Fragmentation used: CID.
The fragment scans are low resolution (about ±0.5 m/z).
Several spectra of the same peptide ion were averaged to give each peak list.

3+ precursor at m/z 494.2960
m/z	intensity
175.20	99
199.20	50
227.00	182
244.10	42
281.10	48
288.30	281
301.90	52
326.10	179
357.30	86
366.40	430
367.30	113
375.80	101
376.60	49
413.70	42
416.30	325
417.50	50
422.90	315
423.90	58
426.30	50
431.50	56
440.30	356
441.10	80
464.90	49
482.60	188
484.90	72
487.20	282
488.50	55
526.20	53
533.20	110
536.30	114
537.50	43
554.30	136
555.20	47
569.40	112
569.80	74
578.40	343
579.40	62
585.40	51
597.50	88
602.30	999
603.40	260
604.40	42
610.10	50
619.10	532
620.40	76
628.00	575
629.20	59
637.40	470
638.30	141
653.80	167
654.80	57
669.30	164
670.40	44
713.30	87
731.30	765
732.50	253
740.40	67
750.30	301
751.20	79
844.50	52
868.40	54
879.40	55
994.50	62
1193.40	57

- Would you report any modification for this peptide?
  No.

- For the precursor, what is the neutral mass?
  The neutral mass is 1479.866 Da, from (m/z − 1.00728) × 3.

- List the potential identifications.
  ILVPLTIEDAQIR
Reliability: high

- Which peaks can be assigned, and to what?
  175.20 (y1) | 199.20 (a2) | 227.00 (b2) | 244.10 (y4^2) | 288.30 (y2) | 326.10 (b3) | 357.30 (y6-H2O^2) | 366.40 (y6^2) | 375.80 (b7^2) | 413.70 (y7-H2O^2) | 416.30 (y3) | 422.90 (y7^2) | 440.30 (b8^2) | 487.20 (y4) | 533.20 (b10^2) | 536.30 (b5) | 569.40 (y10-H2O^2) | 578.40 (y10^2) | 597.50 (b11^2) | 602.30 (y5) | 603.40 (y5 isotope) | 628.00 (y11^2) | 637.40 (b6) | 638.30 (b6 isotope) | 653.80 (b12^2) | 713.30 (y6-H2O) | 731.30 (y6) | 750.30 (b7) | 751.20 (b7 isotope) | 844.50 (y7) | 879.40 (b8) | 994.50 (b9)